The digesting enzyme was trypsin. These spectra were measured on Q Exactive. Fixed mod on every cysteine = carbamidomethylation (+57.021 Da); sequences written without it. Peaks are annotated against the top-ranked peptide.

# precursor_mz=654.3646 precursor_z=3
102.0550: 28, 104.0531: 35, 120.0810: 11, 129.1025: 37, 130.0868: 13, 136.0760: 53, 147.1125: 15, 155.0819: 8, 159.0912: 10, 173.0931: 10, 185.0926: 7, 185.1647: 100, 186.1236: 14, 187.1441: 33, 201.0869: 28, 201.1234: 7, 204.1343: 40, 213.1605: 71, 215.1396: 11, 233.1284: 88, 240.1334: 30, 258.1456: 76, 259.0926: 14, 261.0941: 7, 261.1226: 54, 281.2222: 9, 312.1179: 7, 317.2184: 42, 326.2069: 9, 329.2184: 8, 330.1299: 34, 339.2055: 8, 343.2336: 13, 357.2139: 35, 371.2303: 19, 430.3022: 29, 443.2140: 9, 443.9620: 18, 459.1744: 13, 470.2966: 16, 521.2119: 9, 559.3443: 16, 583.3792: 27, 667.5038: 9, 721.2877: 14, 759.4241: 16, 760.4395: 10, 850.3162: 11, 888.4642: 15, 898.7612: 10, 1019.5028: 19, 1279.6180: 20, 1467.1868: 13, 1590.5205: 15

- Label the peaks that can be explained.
  y1 at 147.11 | y2 at 204.13 | y3 at 317.22 | y4 at 430.30 | y5 at 559.34 | y7 at 759.42 | y8 at 888.46 | y9 at 1019.50 | y11 at 1279.62 | b2 at 213.16 | b5 at 470.30 | b6 at 583.38 | y1-H2O at 129.10 | y1-NH3 at 130.09 | y2-H2O at 186.12 | a2 at 185.16 | internal EA-CO at 173.09 | internal EA at 201.09 | internal LS at 201.12 | internal PY-CO at 233.13 | internal LSG-H2O at 240.13 | internal LSG at 258.15 | internal EE at 259.09 | internal PY at 261.12 | internal EAE-H2O at 312.12 | internal EAE at 330.13 | internal SGLV at 357.21 | internal ILSG at 371.23 | internal AEEI at 443.21 | internal EAEE at 459.17 | internal PYMEAE at 721.29 | imm. E at 102.06 | imm. M at 104.05 | imm. Y at 136.08

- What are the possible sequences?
  VILSGLVPYMEAEEILGK
Reliability: 99%

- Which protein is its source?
  Methionine--tRNA ligase (metG, A0A0B7GWC0, Treponema phagedenis), residues 641 to 658.

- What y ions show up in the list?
  y1, y2, y3, y4, y5, y7, y8, y9 and y11.